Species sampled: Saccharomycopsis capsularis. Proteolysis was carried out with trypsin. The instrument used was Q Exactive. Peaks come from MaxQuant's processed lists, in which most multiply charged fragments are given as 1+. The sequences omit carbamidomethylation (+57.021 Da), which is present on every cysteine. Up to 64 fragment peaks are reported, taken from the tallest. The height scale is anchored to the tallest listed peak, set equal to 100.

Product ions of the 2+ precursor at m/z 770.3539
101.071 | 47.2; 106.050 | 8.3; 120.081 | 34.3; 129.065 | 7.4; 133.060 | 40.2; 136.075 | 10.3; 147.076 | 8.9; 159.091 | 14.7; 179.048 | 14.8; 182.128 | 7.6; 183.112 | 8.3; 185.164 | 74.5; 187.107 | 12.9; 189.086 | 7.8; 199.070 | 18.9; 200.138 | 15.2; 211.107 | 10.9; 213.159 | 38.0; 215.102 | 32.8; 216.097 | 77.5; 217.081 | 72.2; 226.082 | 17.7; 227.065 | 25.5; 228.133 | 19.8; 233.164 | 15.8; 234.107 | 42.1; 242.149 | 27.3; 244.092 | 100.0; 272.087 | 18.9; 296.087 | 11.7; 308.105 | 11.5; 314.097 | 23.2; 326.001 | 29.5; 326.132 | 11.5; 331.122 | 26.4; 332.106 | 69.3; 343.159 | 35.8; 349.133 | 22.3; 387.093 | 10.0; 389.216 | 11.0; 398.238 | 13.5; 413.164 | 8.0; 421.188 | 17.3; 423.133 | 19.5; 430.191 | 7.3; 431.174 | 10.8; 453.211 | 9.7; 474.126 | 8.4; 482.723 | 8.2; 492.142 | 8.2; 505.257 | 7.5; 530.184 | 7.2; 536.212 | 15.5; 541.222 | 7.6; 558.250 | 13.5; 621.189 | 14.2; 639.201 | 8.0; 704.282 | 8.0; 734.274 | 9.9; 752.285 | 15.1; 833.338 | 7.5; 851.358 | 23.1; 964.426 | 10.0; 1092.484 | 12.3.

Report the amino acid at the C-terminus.
S (serine).

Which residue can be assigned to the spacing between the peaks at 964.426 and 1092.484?
They sit 128.058 apart, and that matches glutamine (Q) (residue mass 128.059).

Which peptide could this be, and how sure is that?
- LVSEDCFLQVDQS, probability 99%

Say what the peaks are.
y1+ 106.050
y2+ 234.107
y3+ 349.133
b2+ 213.159
b6+ 704.282
b7+ 851.358
b8+ 964.426
b9+ 1092.484
y2-H2O+ 216.097
y2-NH3+ 217.081
y3-H2O+ 331.122
y3-NH3+ 332.106
y4-H2O+ 430.191
y4-NH3+ 431.174
y5-H2O+ 558.250
b7-H2O+ 833.338
a2+ 185.164
int VS 187.107
int QV-CO 200.138
int VD 215.102
int QV 228.133
int LQ 242.149
int DQ 244.092
int CF 308.105
int QVD 343.159
int FLQ 389.216
int CFL 421.188
int DCF 423.133
int DCFL 536.212
immonium Q 101.071
immonium F 120.081

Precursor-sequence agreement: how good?
Using the theoretical m/z of 770.3534, one obtains an error of +0.6 ppm.